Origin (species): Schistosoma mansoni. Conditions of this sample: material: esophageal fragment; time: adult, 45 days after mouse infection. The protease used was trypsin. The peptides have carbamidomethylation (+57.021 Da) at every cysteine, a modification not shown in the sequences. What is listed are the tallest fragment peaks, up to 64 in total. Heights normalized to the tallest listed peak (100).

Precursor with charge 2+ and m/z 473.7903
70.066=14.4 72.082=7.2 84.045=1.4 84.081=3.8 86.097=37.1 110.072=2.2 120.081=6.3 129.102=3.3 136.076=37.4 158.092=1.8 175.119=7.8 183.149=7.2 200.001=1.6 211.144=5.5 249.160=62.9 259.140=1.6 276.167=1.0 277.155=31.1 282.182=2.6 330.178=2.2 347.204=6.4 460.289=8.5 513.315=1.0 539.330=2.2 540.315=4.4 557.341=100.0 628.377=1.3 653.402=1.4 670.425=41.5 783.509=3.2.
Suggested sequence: YLLPLATR
P(correct): 0.99
Competing matches: none close
Mods: none | Molecular formula: C45H75N11O11 | Mass error: +1.4 ppm | Matched intensity: 93% | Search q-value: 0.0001 | Measured neutral mass: 945.566 Da | Order not shown by the fragments: none
Peak assignments:
175.119,y1
276.167,y2
347.204,y3
460.289,y4
557.341,y5
670.425,y6
783.509,y7
277.155,b2
158.092,y1-NH3
330.178,y3-NH3
539.330,y5-H2O
540.315,y5-NH3
653.402,b6-H2O
249.160,a2
183.149,int. LP-CO
211.144,int. LP
282.182,int. PLA
70.066,imm P
86.097,imm L/I
136.076,imm Y